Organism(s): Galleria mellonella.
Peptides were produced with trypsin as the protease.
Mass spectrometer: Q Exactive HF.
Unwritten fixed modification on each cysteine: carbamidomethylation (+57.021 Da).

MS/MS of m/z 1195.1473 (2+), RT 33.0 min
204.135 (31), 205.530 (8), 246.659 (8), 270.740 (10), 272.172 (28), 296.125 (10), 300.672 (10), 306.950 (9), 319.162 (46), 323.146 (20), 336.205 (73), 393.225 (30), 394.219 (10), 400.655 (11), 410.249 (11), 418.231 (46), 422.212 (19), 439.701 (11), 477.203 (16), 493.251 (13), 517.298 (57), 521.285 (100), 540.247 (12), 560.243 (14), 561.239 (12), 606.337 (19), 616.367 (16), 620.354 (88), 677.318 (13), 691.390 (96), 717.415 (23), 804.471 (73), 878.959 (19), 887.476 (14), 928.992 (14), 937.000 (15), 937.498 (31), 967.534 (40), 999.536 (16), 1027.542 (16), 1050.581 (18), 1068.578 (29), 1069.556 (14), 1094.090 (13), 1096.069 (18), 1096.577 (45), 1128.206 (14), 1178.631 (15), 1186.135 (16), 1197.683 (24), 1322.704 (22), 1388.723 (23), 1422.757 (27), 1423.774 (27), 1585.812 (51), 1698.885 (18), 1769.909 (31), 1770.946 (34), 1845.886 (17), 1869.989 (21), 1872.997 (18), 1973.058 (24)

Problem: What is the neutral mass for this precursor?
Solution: Neutral mass: 2388.280 Da; formula: (m/z − 1.00728) × 2.

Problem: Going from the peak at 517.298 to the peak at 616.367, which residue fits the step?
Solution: Observed 99.069, residue mass 99.068, matched to valine (V).

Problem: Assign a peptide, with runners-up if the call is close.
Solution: {"VVHGQVALYTKPSEYTVVVN[Deamidated]GK": "98%"}

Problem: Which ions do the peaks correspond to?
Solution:
mz,ion
204.135,y2
319.162,y3
323.146,internal HGQ
336.205,b3
393.225,b4
418.231,y4
422.212,internal VHGQ
517.298,y5
521.285,b5
616.367,y6
620.354,b6
677.318,internal PSEYTV
691.390,b7
717.415,y7
804.471,b8
878.959,b16-NH3 2+
887.476,b16 2+
937.000,b17 2+
937.498,b17 2+ isotope
967.534,b9
1027.542,y19 2+
1050.581,b10-H2O
1068.578,b10
1096.069,y20 2+
1096.577,y20 2+ isotope
1186.135,prec-H2O 2+
1422.757,y13
1585.812,y14
1698.885,y15
1872.997,b17